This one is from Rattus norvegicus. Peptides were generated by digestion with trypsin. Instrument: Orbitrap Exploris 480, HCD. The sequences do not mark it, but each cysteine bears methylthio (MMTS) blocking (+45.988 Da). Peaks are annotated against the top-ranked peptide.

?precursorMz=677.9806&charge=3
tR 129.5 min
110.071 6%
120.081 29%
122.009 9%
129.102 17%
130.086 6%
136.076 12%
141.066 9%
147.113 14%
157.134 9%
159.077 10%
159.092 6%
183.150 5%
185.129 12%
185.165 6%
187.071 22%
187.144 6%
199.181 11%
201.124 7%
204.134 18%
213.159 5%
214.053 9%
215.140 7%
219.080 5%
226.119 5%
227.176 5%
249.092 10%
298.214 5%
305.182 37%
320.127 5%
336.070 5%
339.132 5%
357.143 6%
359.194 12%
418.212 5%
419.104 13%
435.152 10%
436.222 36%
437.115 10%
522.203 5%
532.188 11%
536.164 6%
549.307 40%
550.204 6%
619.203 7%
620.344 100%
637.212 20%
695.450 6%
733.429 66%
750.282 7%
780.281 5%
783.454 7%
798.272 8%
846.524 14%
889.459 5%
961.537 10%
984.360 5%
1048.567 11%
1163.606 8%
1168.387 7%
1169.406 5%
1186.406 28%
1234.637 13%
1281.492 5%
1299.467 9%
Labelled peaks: [(147.113, "y1"), (204.134, "y2"), (305.182, "y3"), (436.222, "y4"), (549.307, "y5"), (620.344, "y6"), (733.429, "y7"), (961.537, "y9"), (1048.567, "y10"), (1163.606, "y11"), (1234.637, "y12"), (187.071, "b2"), (336.070, "b3"), (437.115, "b4"), (550.204, "b5"), (1186.406, "b11"), (129.102, "y1-H2O"), (130.086, "y1-NH3"), (418.212, "y4-H2O"), (419.104, "b4-H2O"), (532.188, "b5-H2O"), (780.281, "b7-H2O"), (1168.387, "b11-H2O"), (1281.492, "b12-H2O"), (159.077, "a2"), (522.203, "a5"), (157.134, "LA-CO internal"), (185.129, "LA internal"), (187.144, "TI-CO internal"), (199.181, "LL-CO internal"), (215.140, "TI internal"), (219.080, "M(ox)A internal"), (227.176, "LL internal"), (249.092, "TM(ox) internal"), (298.214, "LLA internal"), (320.127, "TM(ox)A internal"), (435.152, "TM(ox)AD internal")]
Peptide candidates:
* ADCTITM(ox)ADSDLLALMTGK - 99%
Mods: oxidation on M7; Molecular formula: C82H142N20O31S4; Backbone bonds with an ion: 16 of 18; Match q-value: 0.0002; Measured neutral mass: 2030.920 Da